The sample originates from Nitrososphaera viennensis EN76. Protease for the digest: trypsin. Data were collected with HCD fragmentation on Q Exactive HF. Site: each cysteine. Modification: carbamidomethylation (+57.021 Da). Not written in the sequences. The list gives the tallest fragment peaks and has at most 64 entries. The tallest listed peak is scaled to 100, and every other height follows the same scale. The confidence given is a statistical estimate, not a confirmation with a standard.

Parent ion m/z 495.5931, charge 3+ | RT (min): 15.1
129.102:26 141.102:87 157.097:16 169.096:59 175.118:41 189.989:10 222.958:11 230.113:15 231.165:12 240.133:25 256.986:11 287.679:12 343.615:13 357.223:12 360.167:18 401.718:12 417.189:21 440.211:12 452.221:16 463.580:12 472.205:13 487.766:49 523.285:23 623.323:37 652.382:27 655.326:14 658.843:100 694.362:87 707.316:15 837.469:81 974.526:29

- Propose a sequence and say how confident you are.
  PAAAEAHGQHQLVR
ID confidence: 99%

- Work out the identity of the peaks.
  a(2) (141.102); b(2) (169.096); y(1) (175.118); b(3) (240.133); b(5) (440.211); y(8)^2+ (487.766); y(9)^2+ (523.285); y(11)^2+ (623.323); y(5) (652.382); y(12)^2+ (658.843); y(13)^2+ (694.362); y(7) (837.469); y(8) (974.526)

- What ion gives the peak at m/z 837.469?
  m/z 837.469, ion y(7), the last 7 residues (GQHQLVR), charge 1+.

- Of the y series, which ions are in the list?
  y1, y5, y7, y8, y9, y11, y12 and y13.